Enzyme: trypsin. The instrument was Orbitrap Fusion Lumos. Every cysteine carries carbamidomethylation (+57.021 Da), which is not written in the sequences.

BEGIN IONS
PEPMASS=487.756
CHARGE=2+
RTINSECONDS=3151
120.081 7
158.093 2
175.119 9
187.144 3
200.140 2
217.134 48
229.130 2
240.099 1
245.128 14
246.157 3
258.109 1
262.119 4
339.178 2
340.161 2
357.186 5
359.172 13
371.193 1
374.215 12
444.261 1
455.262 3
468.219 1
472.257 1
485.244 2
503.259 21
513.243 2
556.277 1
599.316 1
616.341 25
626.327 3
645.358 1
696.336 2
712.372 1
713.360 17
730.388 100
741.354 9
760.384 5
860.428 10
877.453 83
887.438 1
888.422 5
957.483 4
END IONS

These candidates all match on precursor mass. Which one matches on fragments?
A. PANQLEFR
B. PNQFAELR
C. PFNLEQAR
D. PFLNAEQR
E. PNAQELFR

C - PFNLEQAR.

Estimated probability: 0.99
Assignments:
m/z 175.119: y1
m/z 246.157: y2
m/z 374.215: y3
m/z 503.259: y4
m/z 616.341: y5
m/z 730.388: y6
m/z 877.453: y7
m/z 245.128: b2
m/z 359.172: b3
m/z 472.257: b4
m/z 158.093: y1-NH3
m/z 229.130: y2-NH3
m/z 357.186: y3-NH3
m/z 485.244: y4-H2O
m/z 599.316: y5-NH3
m/z 712.372: y6-H2O
m/z 713.360: y6-NH3
m/z 860.428: y7-NH3
m/z 217.134: a2
m/z 444.261: a4
m/z 240.099: EQ-H2O internal
m/z 258.109: EQ internal
m/z 262.119: FN internal
m/z 371.193: LEQ internal
m/z 120.081: imm(F)